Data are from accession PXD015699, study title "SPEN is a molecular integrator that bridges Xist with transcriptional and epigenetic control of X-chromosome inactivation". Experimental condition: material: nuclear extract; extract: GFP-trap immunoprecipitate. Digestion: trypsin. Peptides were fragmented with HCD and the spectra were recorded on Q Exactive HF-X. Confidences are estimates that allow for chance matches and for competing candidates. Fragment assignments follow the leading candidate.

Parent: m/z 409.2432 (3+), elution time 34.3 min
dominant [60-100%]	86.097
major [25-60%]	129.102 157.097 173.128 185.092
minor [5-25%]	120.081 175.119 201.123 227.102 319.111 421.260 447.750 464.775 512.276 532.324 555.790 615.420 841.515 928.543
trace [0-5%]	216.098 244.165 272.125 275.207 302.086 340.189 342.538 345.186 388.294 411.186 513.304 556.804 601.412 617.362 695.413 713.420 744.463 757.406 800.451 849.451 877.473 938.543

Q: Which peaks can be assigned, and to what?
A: 86.097 = L/I immonium | 129.102 = y1-H2O | 157.097 = int(SP-CO) | 173.128 = a2 | 185.092 = int(SP) | 201.123 = b2 | 227.102 = int(PE) | 272.125 = int(SPS) | 275.207 = y2 | 340.189 = int(PEL) | 342.538 = y9 3+ | 388.294 = y3 | 411.186 = int(PSPE) | 421.260 = y7 2+ | 464.775 = y8 2+ | 513.304 = y9 2+ | 615.420 = y5 | 695.413 = int(PELNLK) | 744.463 = y6 | 841.515 = y7 | 928.543 = y8

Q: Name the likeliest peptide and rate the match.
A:
1. ISPSPELNLKK (99%)